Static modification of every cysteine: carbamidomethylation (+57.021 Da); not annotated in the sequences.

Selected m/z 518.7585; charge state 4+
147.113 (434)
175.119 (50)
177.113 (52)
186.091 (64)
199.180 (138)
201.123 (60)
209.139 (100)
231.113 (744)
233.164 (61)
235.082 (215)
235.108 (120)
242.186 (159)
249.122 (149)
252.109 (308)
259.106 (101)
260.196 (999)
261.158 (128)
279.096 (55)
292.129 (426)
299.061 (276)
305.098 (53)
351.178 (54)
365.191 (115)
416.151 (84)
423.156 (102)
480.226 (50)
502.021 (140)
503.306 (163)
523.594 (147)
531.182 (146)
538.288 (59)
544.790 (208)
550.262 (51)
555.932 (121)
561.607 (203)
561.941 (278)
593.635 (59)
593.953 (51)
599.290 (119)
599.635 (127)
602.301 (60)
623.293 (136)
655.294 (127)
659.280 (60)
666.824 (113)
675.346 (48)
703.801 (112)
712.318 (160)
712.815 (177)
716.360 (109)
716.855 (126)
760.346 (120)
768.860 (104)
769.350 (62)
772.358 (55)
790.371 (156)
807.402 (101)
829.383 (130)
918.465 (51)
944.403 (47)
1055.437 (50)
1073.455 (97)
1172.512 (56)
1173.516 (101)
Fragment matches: y1 +K (147.113), y2 +I (260.196), y4 +YD (538.288), y5 +H (675.346), y6 +D (790.371), y7 +K (918.465), y9++ +GL (544.790), y10++ +D (602.301), y11++ +E (666.824), y12++ +V (716.360), y13+++ +H (523.594), y14+++ +N (561.607), y2-H2O (242.186), y6-H2O (772.358), b2-H2O (259.106), b5-H2O (623.293), a2 (249.122), int. NHV (351.178), int. LNH (365.191), int. DHYD (531.182), y14+++ M+1 (561.941)
Candidates, best first: {"EFLNHVEDGLKDHYDIK": "secure"}
Molecular formula: C93H138N24O30
Theoretical neutral mass: 2071.0011 Da
Intensity explained: 41%
Observed mass: 2071.005 Da
Order not fixed by the main ion series: E1-L3, G9-L10, Y14-D15

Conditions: Taxonomy: Homo sapiens. Fragmentation was done with HCD.